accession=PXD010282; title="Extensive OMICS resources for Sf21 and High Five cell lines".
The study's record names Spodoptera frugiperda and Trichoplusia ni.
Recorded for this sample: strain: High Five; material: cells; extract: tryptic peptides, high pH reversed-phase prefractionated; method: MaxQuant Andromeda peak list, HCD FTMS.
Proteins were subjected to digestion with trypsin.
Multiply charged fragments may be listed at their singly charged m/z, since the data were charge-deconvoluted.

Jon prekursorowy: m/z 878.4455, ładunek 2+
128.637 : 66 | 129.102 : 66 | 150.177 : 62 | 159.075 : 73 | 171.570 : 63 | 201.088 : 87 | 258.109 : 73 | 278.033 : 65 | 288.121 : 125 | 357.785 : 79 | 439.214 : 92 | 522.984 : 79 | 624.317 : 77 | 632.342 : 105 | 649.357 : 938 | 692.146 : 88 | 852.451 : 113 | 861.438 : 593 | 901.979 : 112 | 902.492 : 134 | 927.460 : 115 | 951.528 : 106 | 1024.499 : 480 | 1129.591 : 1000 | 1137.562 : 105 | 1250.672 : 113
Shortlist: {"TGEAFLLYPDPIYEK": "high, 99%"}
Mods: none | Chemical formula: C84H122N16O25 | Calculated monoisotopic mass: 1754.8767 Da | Error: -0.1 ppm | Explained intensity: 55% | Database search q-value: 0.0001 | Taxon: Trichoplusia ni | Residues whose order the peaks leave open: T1-G2, A4-F5, P9-D10, P11-I12, Y13-K15
Ion assignments:
129.10,y1-H2O
159.08,b2
201.09,internal EA
258.11,internal GEA
288.12,b3
439.21,y3
649.36,y5
861.44,y7
1024.50,y8
1137.56,y9
1250.67,y10